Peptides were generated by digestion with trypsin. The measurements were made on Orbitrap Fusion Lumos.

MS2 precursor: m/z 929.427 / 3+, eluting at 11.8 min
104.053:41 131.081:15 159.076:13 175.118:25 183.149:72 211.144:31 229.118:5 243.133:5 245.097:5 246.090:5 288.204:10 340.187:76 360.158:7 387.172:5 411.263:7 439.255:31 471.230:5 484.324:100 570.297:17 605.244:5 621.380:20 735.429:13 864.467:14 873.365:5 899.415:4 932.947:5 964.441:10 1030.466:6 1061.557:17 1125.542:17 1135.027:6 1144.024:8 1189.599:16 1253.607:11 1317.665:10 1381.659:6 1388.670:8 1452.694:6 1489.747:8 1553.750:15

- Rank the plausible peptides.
  * SAMPIEVMMNETAQQNM(ox)ENHPVIR (0.99)

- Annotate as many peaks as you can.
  {"y1": 175.12, "y2": 288.20, "y4": 484.32, "y5": 621.38, "y6": 735.43, "y7": 864.47, "y9": 1125.54, "y10": 1253.61, "y11": 1381.66, "y12": 1452.69, "y13": 1553.75, "y16²⁺": 964.44, "y19²⁺": 1144.02, "b2": 159.08, "b4": 387.17, "y10-CH4SO": 1189.60, "y11-CH4SO": 1317.67, "y13-CH4SO": 1489.75, "y19-H2O²⁺": 1135.03, "a2": 131.08, "int. PI-CO": 183.15, "int. PI": 211.14, "int. EV": 229.12, "int. IE": 243.13, "int. MN": 246.09, "int. PIE": 340.19, "int. EVM": 360.16, "int. PIEV": 439.26, "int. MPIE": 471.23, "int. PIEVM": 570.30, "Imm-M": 104.05}

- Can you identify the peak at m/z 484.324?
  What appears at m/z 484.324 is y4, namely the last 4 residues (PVIR), charge 1+.

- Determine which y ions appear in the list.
  y1, y2, y4, y5, y6, y7, y9, y10, y11, y12, y13, y16 and y19.

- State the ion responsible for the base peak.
  m/z 484.324 corresponds to y4, i.e. the last 4 residues (PVIR), charge 1+.

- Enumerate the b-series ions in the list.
  b2 and b4.